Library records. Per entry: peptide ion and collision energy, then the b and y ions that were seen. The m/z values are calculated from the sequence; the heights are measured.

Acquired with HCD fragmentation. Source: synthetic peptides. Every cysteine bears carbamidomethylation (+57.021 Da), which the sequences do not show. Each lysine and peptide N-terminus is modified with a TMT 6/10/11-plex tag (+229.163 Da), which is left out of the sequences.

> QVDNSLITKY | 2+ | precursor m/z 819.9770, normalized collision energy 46
(358.229, 100%) <b1>;
(457.297, 24%) <b2>;
(539.339, 19%) <y2>;
(572.324, 69%) <b3>;
(640.387, 26%) <y3>;
(641.366, 3%) <y9^2>;
(686.367, 43%) <b4>;
(753.471, 8%) <y4>;
(773.399, 51%) <b5>;
(866.555, 3%) <y5>;
(886.483, 18%) <b6>;
(953.587, 2%) <y6>;
(999.567, 4%) <b7>;
(1067.630, 2%) <y7>;
(1100.615, 2%) <b8>;
(1182.657, 1%) <y8>

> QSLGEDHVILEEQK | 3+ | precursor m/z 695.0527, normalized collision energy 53
(358.229, 100%) <b1>;
(376.276, 40%) <y1>;
(445.261, 94%) <b2>;
(498.751, 11%) <b7^2>;
(504.334, 13%) <y2>;
(558.345, 33%) <b3>;
(615.366, 44%) <b4>;
(633.377, 4%) <y3>;
(744.409, 30%) <b5>;
(762.419, 5%) <y4>;
(859.436, 86%) <b6>;
(875.504, 2%) <y5>

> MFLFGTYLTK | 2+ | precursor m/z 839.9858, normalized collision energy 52
(361.211, 100%) <b1>;
(376.276, 13%) <y1>;
(477.323, 8%) <y2>;
(508.279, 45%) <b2>;
(590.407, 2%) <y3>;
(621.363, 15%) <b3>;
(768.432, 4%) <b4>;
(825.453, 4%) <b5>

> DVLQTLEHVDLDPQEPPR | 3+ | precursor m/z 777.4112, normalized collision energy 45
(175.119, 44%) <y1>;
(272.172, 12%) <y2>;
(345.197, 73%) <b1>;
(369.224, 100%) <y3>;
(444.266, 79%) <b2>;
(498.267, 3%) <y4>;
(557.350, 64%) <b3>;
(583.324, 4%) <b8^2>;
(626.326, 2%) <y5>;
(685.408, 44%) <b4>;
(690.372, 3%) <b10^2>;
(723.378, 84%) <y6>;
(786.456, 30%) <b5>;
(899.540, 9%) <b6>;
(951.489, 2%) <y8>;
(1028.583, 13%) <b7>;
(1066.516, 3%) <y9>;
(1165.585, 2%) <y10>

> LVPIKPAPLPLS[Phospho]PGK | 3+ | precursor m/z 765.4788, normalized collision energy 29
(343.254, 16%) <b1>;
(376.276, 33%) <y1>;
(433.297, 6%) <y2>;
(442.323, 41%) <b2>;
(454.246, 12%) <y6^2>;
(505.362, 49%) <b5^2>;
(530.350, 100%) <y3>;
(589.407, 67%) <b7^2>;
(643.360, 5%) <y10^2>;
(694.476, 86%) <b9^2>;
(799.544, 9%) <b11^2>;
(907.485, 15%) <y6>;
(927.057, 18%) <y13^2>;
(976.591, 9%) <y14^2>;
(1177.807, 6%) <b7>;
(1387.944, 7%) <b9>

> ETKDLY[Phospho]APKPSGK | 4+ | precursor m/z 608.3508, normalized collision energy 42
(309.195, 4%) <y4^2>;
(359.213, 14%) <b1>;
(376.276, 8%) <y1>;
(409.263, 6%) <b3^2>;
(433.297, 15%) <y2>;
(460.260, 11%) <b2>;
(466.776, 68%) <b4^2>;
(487.824, 3%) <y5^2>;
(520.329, 15%) <y3>;
(523.318, 16%) <b5^2>;
(536.350, 27%) <y6^2>;
(571.869, 9%) <y7^2>;
(605.340, 12%) <b9^3>;
(617.382, 100%) <y4>;
(644.833, 13%) <b6^2>;
(680.352, 7%) <b7^2>;
(691.397, 1%) <y12^3>;
(693.383, 2%) <y8^2>;
(749.925, 5%) <y9^2>;
(807.439, 1%) <y10^2>;
(817.518, 2%) <b3>;
(932.545, 4%) <b4>;
(974.640, 1%) <y5>;
(1045.629, 2%) <b5>;
(1071.693, 3%) <y6>;
(1142.730, 1%) <y7>;
(1288.659, 1%) <b6>

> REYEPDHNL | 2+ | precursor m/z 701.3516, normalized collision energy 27
(246.145, 8%) <y2>;
(383.204, 100%) <y3>;
(386.271, 3%) <b1>;
(404.214, 3%) <b4^2>;
(498.231, 1%) <y4>;
(510.253, 88%) <b6^2>;
(515.314, 4%) <b2>;
(578.783, 64%) <b7^2>;
(595.283, 32%) <y5>;
(635.804, 88%) <b8^2>;
(678.377, 7%) <b3>;
(724.326, 2%) <y6>;
(807.420, 30%) <b4>;
(887.389, 3%) <y7>;
(1019.500, 58%) <b6>;
(1156.558, 5%) <b7>

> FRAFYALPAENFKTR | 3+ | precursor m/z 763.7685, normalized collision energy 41
(175.119, 97%) <y1>;
(267.173, 18%) <b2^2>;
(276.167, 19%) <y2>;
(302.692, 8%) <b3^2>;
(376.226, 30%) <b4^2>;
(377.239, 32%) <b1>;
(390.750, 12%) <y4^2>;
(447.772, 53%) <y5^2>;
(457.758, 76%) <b5^2>;
(493.276, 100%) <b6^2>;
(512.293, 7%) <y6^2>;
(533.340, 31%) <b2>;
(547.811, 4%) <y7^2>;
(549.819, 56%) <b7^2>;
(596.338, 88%) <y8^2>;
(598.345, 22%) <b8^2>;
(604.377, 8%) <b3>;
(633.424, 11%) <y3>;
(633.863, 12%) <b9^2>;
(652.880, 10%) <y9^2>;
(688.398, 5%) <y10^2>;
(698.385, 16%) <b10^2>;
(751.445, 14%) <b4>;
(755.406, 12%) <b11^2>;
(769.930, 4%) <y11^2>;
(780.493, 15%) <y4>;
(894.536, 24%) <y5>;
(914.509, 40%) <b5>;
(985.546, 60%) <b6>;
(1007.569, 7%) <b13^2>;
(1023.578, 14%) <y6>;
(1094.616, 16%) <y7>;
(1098.630, 29%) <b7>;
(1191.668, 83%) <y8>

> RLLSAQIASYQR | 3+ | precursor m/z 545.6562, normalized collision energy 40
(175.119, 91%) <y1>;
(193.639, 17%) <b1^2>;
(250.181, 4%) <b2^2>;
(303.178, 9%) <y2>;
(306.723, 5%) <b3^2>;
(350.239, 14%) <b4^2>;
(385.758, 15%) <b5^2>;
(386.271, 12%) <b1>;
(449.787, 97%) <b6^2>;
(466.241, 12%) <y3>;
(506.329, 28%) <b7^2>;
(541.848, 31%) <b8^2>;
(553.273, 44%) <y4>;
(585.364, 19%) <b9^2>;
(624.310, 100%) <y5>;
(699.471, 11%) <b4>;
(730.925, 4%) <b11^2>;
(737.394, 46%) <y6>;
(770.509, 19%) <b5>;
(865.453, 17%) <y7>;
(898.567, 38%) <b6>;
(936.490, 9%) <y8>;
(1023.522, 11%) <y9>;
(1249.690, 5%) <y11>

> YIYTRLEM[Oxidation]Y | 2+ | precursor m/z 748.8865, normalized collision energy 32
(182.081, 12%) <y1>;
(329.117, 12%) <y2>;
(393.234, 53%) <b1>;
(463.768, 35%) <b5^2>;
(506.318, 58%) <b2>;
(520.311, 8%) <b6^2>;
(584.832, 100%) <b7^2>;
(658.350, 24%) <b8^2>;
(669.381, 43%) <b3>;
(770.429, 17%) <b4>;
(828.392, 7%) <y6>;
(991.455, 15%) <y7>;
(1104.539, 25%) <y8>;
(1168.656, 7%) <b7>